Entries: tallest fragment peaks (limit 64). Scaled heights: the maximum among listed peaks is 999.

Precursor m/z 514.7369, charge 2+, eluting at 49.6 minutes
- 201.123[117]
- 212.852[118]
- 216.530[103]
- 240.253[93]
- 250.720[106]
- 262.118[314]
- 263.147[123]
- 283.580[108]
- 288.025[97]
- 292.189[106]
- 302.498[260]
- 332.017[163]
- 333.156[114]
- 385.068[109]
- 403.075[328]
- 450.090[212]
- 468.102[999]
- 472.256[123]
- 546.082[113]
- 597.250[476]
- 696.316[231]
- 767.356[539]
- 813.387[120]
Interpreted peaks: 597.250: y(4) | 696.316: y(5) +V | 767.356: y(6) +A | 262.118: b(2) +FN | 333.156: b(3) +A
Sequences that fit: {"FNAVC[+119.0041]LSR": 0.40}
Measured neutral mass: 1027.459 Da

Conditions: The sample originates from Homo sapiens. Sample conditions: method: label-free LC-MS/MS, Q Exactive HF-X. The digestion used trypsin. Dissociation method: HCD.